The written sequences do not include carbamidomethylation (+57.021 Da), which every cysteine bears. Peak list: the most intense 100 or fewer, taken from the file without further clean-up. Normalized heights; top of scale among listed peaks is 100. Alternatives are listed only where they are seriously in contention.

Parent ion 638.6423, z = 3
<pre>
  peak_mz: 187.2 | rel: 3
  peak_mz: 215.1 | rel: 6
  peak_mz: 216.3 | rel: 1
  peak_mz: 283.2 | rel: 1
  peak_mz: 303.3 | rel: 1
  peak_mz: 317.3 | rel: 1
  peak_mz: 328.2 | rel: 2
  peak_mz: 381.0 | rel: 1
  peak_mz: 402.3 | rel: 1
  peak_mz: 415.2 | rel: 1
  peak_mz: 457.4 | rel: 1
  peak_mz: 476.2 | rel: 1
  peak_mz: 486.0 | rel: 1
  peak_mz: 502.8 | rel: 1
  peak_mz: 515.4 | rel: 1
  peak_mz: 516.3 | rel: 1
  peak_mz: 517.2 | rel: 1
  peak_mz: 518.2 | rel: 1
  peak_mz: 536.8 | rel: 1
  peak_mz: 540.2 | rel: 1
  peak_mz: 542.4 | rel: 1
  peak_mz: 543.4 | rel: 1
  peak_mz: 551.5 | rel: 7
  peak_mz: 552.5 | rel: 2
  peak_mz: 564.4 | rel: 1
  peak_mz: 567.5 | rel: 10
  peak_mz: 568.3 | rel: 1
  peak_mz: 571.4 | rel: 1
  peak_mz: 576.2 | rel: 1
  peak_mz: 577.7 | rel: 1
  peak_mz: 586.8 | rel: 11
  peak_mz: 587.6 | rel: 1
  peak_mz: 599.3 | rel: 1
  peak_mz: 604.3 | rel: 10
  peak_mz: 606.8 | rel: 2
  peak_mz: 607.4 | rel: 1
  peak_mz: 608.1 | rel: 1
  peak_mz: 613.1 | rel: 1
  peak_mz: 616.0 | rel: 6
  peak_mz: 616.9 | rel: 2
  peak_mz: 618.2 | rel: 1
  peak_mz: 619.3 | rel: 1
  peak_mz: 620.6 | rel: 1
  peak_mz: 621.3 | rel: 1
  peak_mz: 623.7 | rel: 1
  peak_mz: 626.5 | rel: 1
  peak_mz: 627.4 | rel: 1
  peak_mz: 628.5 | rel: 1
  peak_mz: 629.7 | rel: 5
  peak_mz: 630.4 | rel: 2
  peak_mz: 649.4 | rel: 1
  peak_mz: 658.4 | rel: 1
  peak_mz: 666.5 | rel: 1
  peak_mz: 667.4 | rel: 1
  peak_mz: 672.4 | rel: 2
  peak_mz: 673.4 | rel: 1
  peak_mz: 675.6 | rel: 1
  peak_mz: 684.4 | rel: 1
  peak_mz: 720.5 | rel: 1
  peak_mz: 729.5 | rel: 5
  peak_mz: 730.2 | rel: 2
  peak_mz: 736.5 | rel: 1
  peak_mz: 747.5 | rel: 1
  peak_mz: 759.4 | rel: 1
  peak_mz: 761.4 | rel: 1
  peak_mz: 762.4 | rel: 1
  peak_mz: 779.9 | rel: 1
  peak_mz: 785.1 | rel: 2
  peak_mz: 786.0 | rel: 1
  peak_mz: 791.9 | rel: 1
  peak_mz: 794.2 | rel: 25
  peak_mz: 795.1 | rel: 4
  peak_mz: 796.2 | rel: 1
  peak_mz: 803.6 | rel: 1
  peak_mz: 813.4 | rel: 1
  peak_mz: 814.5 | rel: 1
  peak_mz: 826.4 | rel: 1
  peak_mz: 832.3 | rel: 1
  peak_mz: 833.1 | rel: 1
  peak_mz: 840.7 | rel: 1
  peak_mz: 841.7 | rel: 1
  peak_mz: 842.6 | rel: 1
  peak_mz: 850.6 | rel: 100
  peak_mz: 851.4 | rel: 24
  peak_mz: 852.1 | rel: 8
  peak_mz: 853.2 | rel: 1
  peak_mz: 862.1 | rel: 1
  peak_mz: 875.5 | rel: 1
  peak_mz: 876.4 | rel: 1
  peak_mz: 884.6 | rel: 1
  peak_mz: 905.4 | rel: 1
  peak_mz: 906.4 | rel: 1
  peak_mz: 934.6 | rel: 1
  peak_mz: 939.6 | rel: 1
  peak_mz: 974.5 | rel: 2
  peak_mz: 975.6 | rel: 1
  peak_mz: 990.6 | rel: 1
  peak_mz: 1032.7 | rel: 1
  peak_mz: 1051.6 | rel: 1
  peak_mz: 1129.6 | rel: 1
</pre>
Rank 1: DVIENIEPKDPDWESK (fairly confident, 90%)
Chemical formula: C84H128N20O31
Calculated monoisotopic mass: 1912.9054 Da
Precursor error: -0.2 ppm
Share of listed intensity explained: 57%
Observed mass: 1912.905 Da
Assignments: 187.2 (a2) | 215.1 (b2) | 328.2 (b3) | 551.5 (y9^2) | 567.5 (y14^3) | 606.8 (y10-H2O^2) | 616.0 (y10^2) | 672.4 (y11^2) | 729.5 (y12^2) | 794.2 (y13^2) | 850.6 (y14^2)

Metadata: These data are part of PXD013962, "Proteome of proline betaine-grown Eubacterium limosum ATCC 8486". Species sampled: Eubacterium limosum. Sample details: strain: ATCC 8486; material: cells; medium: defined medium with 50 mM proline betaine; treatment: growth substrate proline betaine. The protease here was trypsin. Instrument for these spectra: Orbitrap Fusion. Fragments were measured at unit resolution, so match them within 0.5 m/z.